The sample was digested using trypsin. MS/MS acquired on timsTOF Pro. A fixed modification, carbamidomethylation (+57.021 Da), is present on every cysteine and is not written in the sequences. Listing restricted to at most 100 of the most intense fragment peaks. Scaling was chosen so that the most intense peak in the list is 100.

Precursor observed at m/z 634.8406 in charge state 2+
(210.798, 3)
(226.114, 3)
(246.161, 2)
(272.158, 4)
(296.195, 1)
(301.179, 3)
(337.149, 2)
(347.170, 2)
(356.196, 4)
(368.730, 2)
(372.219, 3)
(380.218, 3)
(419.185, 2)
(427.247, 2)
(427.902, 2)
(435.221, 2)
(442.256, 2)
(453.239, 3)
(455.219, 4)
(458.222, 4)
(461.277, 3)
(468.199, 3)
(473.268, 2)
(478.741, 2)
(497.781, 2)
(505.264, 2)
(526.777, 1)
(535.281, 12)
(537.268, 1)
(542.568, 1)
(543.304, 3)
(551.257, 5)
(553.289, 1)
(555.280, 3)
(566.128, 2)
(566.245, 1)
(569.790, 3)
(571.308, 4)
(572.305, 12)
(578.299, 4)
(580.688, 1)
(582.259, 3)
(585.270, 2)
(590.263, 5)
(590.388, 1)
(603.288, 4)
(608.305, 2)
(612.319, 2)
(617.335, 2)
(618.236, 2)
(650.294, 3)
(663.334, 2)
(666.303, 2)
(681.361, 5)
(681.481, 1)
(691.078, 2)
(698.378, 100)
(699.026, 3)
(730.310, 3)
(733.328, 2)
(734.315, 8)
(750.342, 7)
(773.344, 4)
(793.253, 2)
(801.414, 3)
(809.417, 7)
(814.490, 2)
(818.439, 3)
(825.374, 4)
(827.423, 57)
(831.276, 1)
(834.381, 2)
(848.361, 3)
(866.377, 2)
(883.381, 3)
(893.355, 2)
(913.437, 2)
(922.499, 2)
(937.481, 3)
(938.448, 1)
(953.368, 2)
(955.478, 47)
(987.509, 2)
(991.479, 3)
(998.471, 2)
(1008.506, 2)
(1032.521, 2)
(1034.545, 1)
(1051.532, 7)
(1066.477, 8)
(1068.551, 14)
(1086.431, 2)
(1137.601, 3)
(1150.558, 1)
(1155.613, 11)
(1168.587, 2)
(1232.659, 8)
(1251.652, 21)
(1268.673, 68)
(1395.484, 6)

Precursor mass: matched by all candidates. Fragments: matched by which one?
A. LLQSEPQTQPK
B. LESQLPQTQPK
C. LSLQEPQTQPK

Option C.

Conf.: almost certain, 99%
Peak annotations:
372.219 y3
473.268 y4
698.378 y6
827.423 y7
955.478 y8
1068.551 y9
1155.613 y10
578.299 y10^2+
442.256 b4
571.308 b5
681.361 y6-NH3
809.417 y7-H2O
937.481 y8-H2O
938.448 y8-NH3
1051.532 y9-NH3
1137.601 y10-H2O
569.790 y10-NH3^2+
296.195 b3-H2O
553.289 b5-H2O
1008.506 b9-NH3
1268.673 precursor
455.219 int(PQTQ)
458.222 int(SLQE)